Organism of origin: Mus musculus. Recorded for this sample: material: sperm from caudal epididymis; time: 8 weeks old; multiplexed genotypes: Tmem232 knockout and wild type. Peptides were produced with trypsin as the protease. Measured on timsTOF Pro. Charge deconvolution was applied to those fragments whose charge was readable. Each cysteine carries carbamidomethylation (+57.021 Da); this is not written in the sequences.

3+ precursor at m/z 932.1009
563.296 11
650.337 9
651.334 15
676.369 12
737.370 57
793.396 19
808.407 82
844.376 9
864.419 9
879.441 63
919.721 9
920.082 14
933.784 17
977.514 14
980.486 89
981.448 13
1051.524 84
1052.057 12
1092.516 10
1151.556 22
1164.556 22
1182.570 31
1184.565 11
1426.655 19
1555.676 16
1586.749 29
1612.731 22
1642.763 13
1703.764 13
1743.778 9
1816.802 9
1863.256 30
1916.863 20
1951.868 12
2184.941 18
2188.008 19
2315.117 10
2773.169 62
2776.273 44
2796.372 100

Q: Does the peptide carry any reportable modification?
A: Yes, the peptide bears deamidation on N12.

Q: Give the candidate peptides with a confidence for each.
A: EKLCYVALDFEN[+0.9840]EMATAASSSSLEK
Probability correct: 95%
Other candidates: none close

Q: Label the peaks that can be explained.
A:
y10	980.486
y11	1051.524
y8	808.407
y9	879.441
y7	737.370
y12	1182.570
b13	1612.731
y12-H2O	1164.556
b6	793.396
y14	1426.655
y15	1555.676
b8	977.514
y5	563.296
b7	864.419
y6	650.337
b14	1743.778

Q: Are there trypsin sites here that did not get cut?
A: 1, on the C-terminal side of K2.